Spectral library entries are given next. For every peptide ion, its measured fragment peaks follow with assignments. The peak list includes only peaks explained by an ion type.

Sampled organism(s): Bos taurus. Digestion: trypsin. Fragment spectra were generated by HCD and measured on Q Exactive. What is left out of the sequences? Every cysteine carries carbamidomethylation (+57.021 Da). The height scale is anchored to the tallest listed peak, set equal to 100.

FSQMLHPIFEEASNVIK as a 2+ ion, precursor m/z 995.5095
147.113 <12> [y1]  260.197 <11> [y2]  345.150 <6> [b3-18]  363.166 <16> [b3]  494.211 <7> [b4]
607.291 <11> [b5]  692.367 <13> [y12^2]  716.355 <30> [a6]  744.351 <62> [b6]  865.917 <15> [b15^2]
889.453 <8> [y8]  987.006 <15> [precursor-17^2]  1246.669 <100> [y11]  1383.732 <30> [y12]  1496.824 <7> [y13]
1730.843 <11> [b15]
Probability: 0.99

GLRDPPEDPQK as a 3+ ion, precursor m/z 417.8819
143.118 <23> [a2]  147.113 <79> [y1]  221.624 <33> [b4^2]  244.131 <11> [y4^2]  258.145 <35> [y2-17]
270.150 <59> [b5^2]  309.672 <19> [b6-18^2]  318.677 <30> [b6^2]  341.145 <11> [int DPQ]  354.213 <11> [y3-18]
372.226 <100> [y3]  424.228 <24> [b4-18]  442.241 <89> [b4]  487.253 <28> [y4]  539.296 <76> [b5]
544.264 <79> [b10-18^2]  598.279 <28> [y5-18]  616.291 <20> [y5]  618.338 <24> [b6-18]  713.349 <37> [y6]
747.376 <46> [b7-18]
Probability: 0.99

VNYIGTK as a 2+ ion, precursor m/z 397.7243
147.113 <100> [y1]  186.123 <19> [a2]  197.093 <17> [b2-17]  201.124 <9> [y4-17^2]  214.118 <30> [b2]
248.160 <18> [y2]  287.171 <9> [y3-18]  305.182 <64> [y3]  349.191 <21> [a3]  418.267 <31> [y4]
581.330 <89> [y5]  678.344 <41> [y6-17]
Probability: 0.98

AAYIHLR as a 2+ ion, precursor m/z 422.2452
143.081 <14> [b2]  175.119 <61> [y1]  269.677 <12> [y4^2]  271.176 <9> [y2-17]  288.202 <30> [y2]
306.144 <20> [b3]  351.209 <32> [y5^2]  386.726 <16> [y6^2]  425.262 <100> [y3]  538.346 <70> [y4]
701.416 <76> [y5]  772.448 <9> [y6]
Probability: 0.99

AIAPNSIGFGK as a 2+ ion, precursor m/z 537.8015
141.102 <7> [int AP-28]  147.113 <12> [y1]  157.134 <95> [a2]  169.097 <6> [int AP]  173.128 <4> [int SI-28]
185.128 <92> [b2]  187.108 <9> [y2-17]  201.123 <5> [int SI]  204.135 <9> [y2]  212.103 <12> [int PN]
256.166 <15> [b3]  281.126 <4> [int PNS-18]  299.136 <5> [int PNS]  351.203 <5> [y3]  401.215 <5> [y8-18^2]
401.710 <14> [y8-17^2]  408.225 <25> [y4]  410.222 <100> [y8^2]  437.230 <3> [y9-17^2]  445.740 <28> [y9^2]
521.312 <9> [y5]  608.340 <24> [y6]  722.382 <30> [y7]  801.421 <4> [y8-18]  819.436 <98> [y8]
890.473 <62> [y9]
Probability: 0.99

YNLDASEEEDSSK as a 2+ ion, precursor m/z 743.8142
147.113 <20> [y1]  250.118 <9> [a2]  261.087 <19> [b2-17]  278.113 <100> [b2]  321.177 <14> [y3]
356.110 <9> [int EED-18]  374.120 <5> [int EED]  391.198 <7> [b3]  436.203 <8> [y4]  489.200 <9> [b4-17]
506.225 <5> [b4]  565.243 <10> [y5]  694.285 <16> [y6]  823.332 <12> [y7]  910.364 <44> [y8]
963.387 <5> [y9-18]  981.402 <51> [y9]  1096.430 <64> [y10]  1209.512 <52> [y11]
Probability: 0.99